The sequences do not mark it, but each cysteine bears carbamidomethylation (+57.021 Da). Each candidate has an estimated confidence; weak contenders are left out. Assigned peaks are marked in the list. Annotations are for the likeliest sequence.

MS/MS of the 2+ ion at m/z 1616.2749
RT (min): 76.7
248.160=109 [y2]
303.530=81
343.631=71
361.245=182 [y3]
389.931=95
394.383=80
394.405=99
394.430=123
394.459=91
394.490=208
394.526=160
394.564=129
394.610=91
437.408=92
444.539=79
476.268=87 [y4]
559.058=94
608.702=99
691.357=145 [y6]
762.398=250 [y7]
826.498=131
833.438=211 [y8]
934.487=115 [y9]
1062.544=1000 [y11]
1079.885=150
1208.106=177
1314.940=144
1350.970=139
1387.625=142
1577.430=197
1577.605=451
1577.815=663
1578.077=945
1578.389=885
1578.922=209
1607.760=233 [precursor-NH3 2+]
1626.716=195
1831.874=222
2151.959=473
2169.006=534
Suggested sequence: QQLESELEEVVDRLEEQDGATAAQSDLTK
Confidence: 0.90
Runners-up: none in contention
PTMs: none | Share of listed intensity explained: 24% | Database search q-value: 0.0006

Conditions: Organism: Schistosoma mansoni. Recorded for this sample: material: esophageal fragment; time: adult, 45 days after mouse infection. The proteins were cleaved with trypsin.